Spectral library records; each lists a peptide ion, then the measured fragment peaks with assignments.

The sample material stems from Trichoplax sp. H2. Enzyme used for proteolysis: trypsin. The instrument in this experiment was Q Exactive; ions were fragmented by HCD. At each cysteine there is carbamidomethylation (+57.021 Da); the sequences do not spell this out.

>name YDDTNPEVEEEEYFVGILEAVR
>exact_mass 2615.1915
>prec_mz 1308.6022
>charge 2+
ProductMz height    annotation
-----------------------------
199.107   5         PE-CO internal
217.082   12        DT internal
227.101   38        PE internal
250.117   4
261.157   6
272.170   43
279.096   17        b2
326.169   27        PEV internal
331.088   9
331.124   8         DTN internal
341.143   5         NPE internal
345.224   27        y3
371.238   21
394.121   27        b3
428.139   5
437.202   5
455.211   20        PEVE internal
474.264   25        y4
477.161   16        b4-H2O
480.379   4
482.323   4
495.169   7         b4
564.190   7
584.259   4
587.348   57        y5
591.204   13        b5-H2O
592.190   19        b5-NH3
597.407   6
609.217   26        b5
695.280   5
700.430   6         y6
757.452   100       y7
818.284   8         b7-NH3
835.311   9         b7
842.335   5
856.521   41        y8
917.366   6
934.369   7         b8
1003.589  44        y9
1005.001  8
1028.184  5
1063.424  4         b9
1166.642  26        y10
1186.678  36
1295.691  25        y11
1314.745  6
1424.736  19        y12
1425.741  22        y12 iso1
1443.771  22
1535.785  5
1553.808  27
1554.774  33
1556.847  15
1627.893  7
1664.803  7         y14-H2O
1682.817  68        y14
1684.852  9
1714.926  21
1781.885  24        y15
1910.964  5
1911.942  7
2008.013  49
2008.970  80
2236.195  5
Conf.: very high, 99%